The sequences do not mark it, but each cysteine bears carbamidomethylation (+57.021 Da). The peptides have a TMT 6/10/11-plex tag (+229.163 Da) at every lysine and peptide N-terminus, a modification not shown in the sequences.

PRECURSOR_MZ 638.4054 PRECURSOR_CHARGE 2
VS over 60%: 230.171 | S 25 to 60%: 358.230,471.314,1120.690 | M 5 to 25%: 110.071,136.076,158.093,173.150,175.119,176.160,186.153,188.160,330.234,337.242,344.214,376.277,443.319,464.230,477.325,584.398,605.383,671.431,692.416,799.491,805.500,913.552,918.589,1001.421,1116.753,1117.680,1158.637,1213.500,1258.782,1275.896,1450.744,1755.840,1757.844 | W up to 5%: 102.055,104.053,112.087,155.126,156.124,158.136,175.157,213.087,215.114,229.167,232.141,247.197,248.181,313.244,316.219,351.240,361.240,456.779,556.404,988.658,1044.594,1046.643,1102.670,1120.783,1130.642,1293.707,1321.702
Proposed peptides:
1. QLISQTK - very strong, 99%
Formula: C51[13C]8H104N12[15N]2O16
Monoisotopic mass: 1274.7964 Da
Intensity explained: 49%
Taxon: Homo sapiens
Measured neutral mass: 1274.796 Da
Ion assignments:
mz,ion
230.171,tag ion
330.234,a1
358.230,b1
376.277,y1
443.319,a2
471.314,b2
477.325,y2
556.404,a3
584.398,b3
605.383,y3
671.431,b4
692.416,y4
799.491,b5
805.500,y5
918.589,y6

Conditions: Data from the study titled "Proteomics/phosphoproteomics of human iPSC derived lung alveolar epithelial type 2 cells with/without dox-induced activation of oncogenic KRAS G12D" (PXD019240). Sample origin: Homo sapiens. Sample details: strain: iPSC line with NKX2-1 GFP and SFTPC tdTomato reporters; material: iPSC-derived alveolar epithelial type 2 cells; genotype: doxycycline-inducible KRAS G12D in AAVS1; extract: whole proteome; tmt mix: doxycycline vs vehicle. Peptides were produced with trypsin as the protease. Acquisition instrument: Q Exactive HF-X. The peak lists were processed by MaxQuant, which moves fragments of known charge to their 1+ m/z.